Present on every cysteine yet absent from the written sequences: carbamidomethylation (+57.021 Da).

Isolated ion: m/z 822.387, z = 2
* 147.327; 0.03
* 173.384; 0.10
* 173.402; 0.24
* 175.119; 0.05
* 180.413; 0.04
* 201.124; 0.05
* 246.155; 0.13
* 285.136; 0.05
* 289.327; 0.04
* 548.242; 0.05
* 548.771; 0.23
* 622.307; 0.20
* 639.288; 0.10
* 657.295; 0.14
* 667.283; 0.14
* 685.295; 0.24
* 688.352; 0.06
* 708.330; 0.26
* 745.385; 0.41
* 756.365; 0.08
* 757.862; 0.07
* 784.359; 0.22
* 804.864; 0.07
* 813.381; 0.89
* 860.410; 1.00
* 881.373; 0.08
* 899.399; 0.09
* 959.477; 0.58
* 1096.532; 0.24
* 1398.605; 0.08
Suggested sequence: EVGDFHVN[Deamidated]GALEEAR, firm
Mods: deamidation on N8
Molecular formula: C70H106N20O26
Explained intensity: 89%
Bond coverage: 10 of 14
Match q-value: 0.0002
Protein: Cysteine synthase (cysK, A0A0D8FVF2)
Protein's organism: Ferrimicrobium acidiphilum
Neutral mass: 1642.759 Da
Residues the ladder does not order: G3-D4, A10-E13
What each peak is: {"y1": 175.119, "a2": 201.124, "y2": 246.155, "internal-FH": 285.136, "b5": 548.242, "y10++": 548.771, "y11++": 622.307, "a6": 657.295, "b6-H2O": 667.283, "b6": 685.295, "y6": 688.352, "y13++": 708.330, "y7": 745.385, "a7": 756.365, "y14++": 757.862, "b7": 784.359, "parent-H2O++": 813.381, "y8": 860.410, "b8-H2O": 881.373, "b8": 899.399, "y9": 959.477, "y10": 1096.532, "b13": 1398.605}

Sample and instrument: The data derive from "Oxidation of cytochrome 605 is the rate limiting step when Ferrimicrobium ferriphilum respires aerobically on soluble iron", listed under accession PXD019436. This sample is of Ferrimicrobium acidiphilum DSM 19497 origin. Sample conditions: run type: fraction series; strain: DSM 19497; material: cells; fraction: basic reverse phase fraction 04. Digestion enzyme: trypsin. The instrument in this experiment was Orbitrap Fusion; ions were fragmented by HCD.